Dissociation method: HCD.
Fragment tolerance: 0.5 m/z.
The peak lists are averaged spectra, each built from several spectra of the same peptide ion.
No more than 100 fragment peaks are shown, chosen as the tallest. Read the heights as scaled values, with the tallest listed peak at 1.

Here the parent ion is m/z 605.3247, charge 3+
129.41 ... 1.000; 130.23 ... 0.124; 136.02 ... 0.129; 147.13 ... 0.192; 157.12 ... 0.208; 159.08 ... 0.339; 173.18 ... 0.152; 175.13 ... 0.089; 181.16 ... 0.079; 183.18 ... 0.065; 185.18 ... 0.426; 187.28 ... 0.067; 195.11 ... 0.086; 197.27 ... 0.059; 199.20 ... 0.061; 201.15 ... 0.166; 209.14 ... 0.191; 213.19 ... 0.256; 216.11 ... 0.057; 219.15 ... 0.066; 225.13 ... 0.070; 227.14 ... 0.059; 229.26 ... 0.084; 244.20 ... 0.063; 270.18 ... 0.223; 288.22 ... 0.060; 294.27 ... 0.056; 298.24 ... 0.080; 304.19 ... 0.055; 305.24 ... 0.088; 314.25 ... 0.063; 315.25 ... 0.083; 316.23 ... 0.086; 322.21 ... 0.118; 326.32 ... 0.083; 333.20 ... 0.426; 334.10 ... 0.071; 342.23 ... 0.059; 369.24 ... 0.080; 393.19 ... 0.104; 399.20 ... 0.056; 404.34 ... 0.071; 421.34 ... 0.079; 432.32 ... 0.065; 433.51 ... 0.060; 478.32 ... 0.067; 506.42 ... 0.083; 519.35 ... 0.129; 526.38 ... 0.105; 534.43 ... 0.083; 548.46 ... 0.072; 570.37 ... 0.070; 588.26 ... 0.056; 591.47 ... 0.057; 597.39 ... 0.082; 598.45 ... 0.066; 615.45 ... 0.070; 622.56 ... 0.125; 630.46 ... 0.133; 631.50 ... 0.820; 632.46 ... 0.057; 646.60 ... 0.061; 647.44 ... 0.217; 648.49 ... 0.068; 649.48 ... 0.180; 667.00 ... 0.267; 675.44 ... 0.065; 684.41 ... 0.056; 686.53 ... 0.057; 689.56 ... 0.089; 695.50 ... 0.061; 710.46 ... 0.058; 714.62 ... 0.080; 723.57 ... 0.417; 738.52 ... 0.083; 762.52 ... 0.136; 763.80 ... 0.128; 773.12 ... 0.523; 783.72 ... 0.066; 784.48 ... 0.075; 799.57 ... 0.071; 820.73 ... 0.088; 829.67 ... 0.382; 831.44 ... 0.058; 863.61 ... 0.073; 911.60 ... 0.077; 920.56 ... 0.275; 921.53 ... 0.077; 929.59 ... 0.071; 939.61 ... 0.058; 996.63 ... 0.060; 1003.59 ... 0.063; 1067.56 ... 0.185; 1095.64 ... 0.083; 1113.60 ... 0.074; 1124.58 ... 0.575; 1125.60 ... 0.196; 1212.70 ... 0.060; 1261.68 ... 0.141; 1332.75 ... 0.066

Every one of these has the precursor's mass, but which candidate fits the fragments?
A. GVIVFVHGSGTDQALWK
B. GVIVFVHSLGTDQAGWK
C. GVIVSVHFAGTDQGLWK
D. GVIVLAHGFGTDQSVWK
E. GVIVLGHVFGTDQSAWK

D, i.e. GVIVLAHGFGTDQSVWK. Matched b and y fragment ions: 11 for A, 10 for B, 13 for C, 22 for D and 12 for E.

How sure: firm
Interpreted peaks: 147.13 y1, 333.20 y2, 432.32 y3, 519.35 y4, 647.44 y5, 762.52 y6, 863.61 y7, 920.56 y8, 1067.56 y9, 534.43 y9²⁺, 1124.58 y10, 1261.68 y11, 631.50 y11²⁺, 1332.75 y12, 667.00 y12²⁺, 723.57 y13²⁺, 773.12 y14²⁺, 829.67 y15²⁺, 157.12 b2, 270.18 b3, 369.24 b4, 185.18 b4²⁺, 315.25 y2-H2O, 316.23 y2-NH3, 630.46 y5-NH3, 622.56 y11-H2O²⁺, 714.62 y13-H2O²⁺, 159.08 imm W, 921.53 y8 13C, 1125.60 y10 13C